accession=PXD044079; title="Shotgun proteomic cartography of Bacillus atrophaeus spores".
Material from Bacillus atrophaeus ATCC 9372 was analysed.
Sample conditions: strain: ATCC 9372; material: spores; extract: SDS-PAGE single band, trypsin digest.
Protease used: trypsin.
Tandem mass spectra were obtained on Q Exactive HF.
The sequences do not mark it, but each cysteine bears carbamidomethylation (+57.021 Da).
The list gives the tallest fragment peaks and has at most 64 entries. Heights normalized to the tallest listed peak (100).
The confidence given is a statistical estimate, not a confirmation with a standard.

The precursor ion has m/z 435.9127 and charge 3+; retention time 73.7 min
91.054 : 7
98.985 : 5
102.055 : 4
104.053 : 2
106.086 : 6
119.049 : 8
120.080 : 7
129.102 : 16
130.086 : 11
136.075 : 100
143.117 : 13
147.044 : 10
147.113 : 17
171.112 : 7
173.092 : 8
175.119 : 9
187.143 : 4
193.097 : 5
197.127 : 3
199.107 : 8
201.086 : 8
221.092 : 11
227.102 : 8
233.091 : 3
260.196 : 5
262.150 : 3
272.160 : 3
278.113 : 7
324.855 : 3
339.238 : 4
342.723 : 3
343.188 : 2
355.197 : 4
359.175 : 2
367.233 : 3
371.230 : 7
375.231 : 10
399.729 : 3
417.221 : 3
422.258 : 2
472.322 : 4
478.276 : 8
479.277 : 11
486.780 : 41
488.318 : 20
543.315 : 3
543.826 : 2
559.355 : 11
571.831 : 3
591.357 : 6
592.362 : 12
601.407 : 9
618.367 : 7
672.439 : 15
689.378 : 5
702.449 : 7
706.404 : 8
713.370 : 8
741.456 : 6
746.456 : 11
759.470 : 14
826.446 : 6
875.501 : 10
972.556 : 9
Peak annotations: 147.113 -> y1 | 260.196 -> y2 | 187.143 -> y3(2+) | 618.367 -> y5 | 746.456 -> y6 | 875.501 -> y7 | 972.556 -> y8 | 486.780 -> y8(2+) | 324.855 -> y8(3+) | 543.315 -> y9(2+) | 571.831 -> y10(2+) | 221.092 -> b2 | 129.102 -> y1-H2O | 130.086 -> y1-NH3 | 478.276 -> y8-NH3(2+) | 193.097 -> a2 | 143.117 -> internal-GL-CO | 171.112 -> internal-GL | 199.107 -> internal-PE-CO | 227.102 -> internal-PE | 355.197 -> internal-PEK | 359.175 -> internal-MNL | 102.055 -> imm(E) | 104.053 -> imm(M) | 136.075 -> imm(Y)
Candidates, best first:
1) YGLPEKMNLIK | 0.99
Modified residues: none; Formula: C60H100N14O16S; Error: +0.0 ppm; Share of listed intensity explained: 54%; From protein: Ribonuclease R (rnr, A0ABM5M0Y5); Residues: 63-73; Measured neutral mass: 1304.716 Da